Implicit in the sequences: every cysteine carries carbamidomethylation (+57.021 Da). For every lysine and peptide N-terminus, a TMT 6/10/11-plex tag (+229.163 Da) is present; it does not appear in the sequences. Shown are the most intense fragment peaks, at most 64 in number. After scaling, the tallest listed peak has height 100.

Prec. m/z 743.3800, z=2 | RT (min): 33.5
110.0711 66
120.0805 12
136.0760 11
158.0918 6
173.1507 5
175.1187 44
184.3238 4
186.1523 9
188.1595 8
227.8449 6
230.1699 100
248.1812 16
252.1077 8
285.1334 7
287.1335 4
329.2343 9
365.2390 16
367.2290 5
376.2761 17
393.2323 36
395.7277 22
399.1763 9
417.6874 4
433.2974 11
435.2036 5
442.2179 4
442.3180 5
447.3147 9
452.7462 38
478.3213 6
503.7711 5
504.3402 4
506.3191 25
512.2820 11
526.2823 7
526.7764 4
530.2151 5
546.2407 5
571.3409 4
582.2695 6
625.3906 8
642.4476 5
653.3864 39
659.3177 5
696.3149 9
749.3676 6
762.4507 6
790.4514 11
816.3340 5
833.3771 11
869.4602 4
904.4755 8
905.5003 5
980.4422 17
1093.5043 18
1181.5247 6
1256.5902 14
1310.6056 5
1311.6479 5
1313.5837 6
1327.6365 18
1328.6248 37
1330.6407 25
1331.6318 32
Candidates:
  YIFHNFMER (99%)
Elemental formula: C67[13C]4H101N16[15N]O16S
Precursor mass error: +1.1 ppm
Intensity explained: 63%
Bond coverage: 7 of 8
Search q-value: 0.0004
Protein: Inter-alpha-trypsin inhibitor heavy chain H4 (ITIH4, Q14624)
Location: 538-546
Order not shown by the fragments: M7-E8
Fragment assignments:
110.07 immonium H
120.08 immonium F
136.08 immonium Y
158.09 y1-NH3
175.12 y1
230.17 cleaved tag
252.11 internal-HN
285.13 internal-FH
287.13 y2-NH3
365.24 a1
393.23 b1
395.73 b4 2+
399.18 internal-FHN
435.20 y3
452.75 b5 2+
478.32 a2
506.32 b2
526.28 b6 2+
530.22 internal-HNFM
582.27 y4
625.39 a3
653.39 b3
696.31 y5
762.45 a4
790.45 b4
816.33 y6-NH3
833.38 y6
904.48 b5
980.44 y7
1311.65 b8

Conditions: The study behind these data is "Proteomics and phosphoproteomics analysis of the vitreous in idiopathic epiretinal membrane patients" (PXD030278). The biological material was derived from Homo sapiens. Digestion protease: trypsin. Acquisition: HCD on Orbitrap Exploris 480.